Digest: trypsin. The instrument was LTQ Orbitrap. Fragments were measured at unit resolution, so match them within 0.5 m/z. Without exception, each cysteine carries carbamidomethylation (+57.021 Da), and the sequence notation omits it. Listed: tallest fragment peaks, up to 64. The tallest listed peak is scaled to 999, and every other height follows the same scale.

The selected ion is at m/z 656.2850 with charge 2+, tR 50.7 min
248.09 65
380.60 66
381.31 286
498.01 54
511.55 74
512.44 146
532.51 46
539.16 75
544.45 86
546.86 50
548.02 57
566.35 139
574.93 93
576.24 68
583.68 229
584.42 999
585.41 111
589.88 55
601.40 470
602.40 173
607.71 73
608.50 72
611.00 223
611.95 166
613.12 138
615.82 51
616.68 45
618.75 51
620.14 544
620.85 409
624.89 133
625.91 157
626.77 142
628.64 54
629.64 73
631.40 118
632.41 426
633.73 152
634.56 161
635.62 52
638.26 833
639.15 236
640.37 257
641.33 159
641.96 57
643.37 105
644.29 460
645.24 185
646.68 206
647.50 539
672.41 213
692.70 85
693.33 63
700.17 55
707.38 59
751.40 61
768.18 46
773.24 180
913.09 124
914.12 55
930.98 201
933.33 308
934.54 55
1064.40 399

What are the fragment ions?
p-H2O²⁺	647.50
y5	601.40
y9	1064.40
y8	933.33
y3	381.31
b5	640.37
y6	672.41
y7	773.24
y5 iso1	602.40
y4	544.45
b4	539.16
b2	248.09
b6-H2O	693.33
b7	768.18

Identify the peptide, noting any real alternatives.
1) SCMCTAGYSLR[Label:13C(6)] - 99%

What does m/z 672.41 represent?
Identity of m/z 672.41: y6 - the last 6 residues (AGYSLR), charge 1+.

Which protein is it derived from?
Prolow-density lipoprotein receptor-related protein 1 (Lrp1, Q91ZX7), residues 1871 to 1881.

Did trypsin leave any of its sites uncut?
None were missed.

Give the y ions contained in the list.
y3, y4, y5, y6, y7, y8 and y9.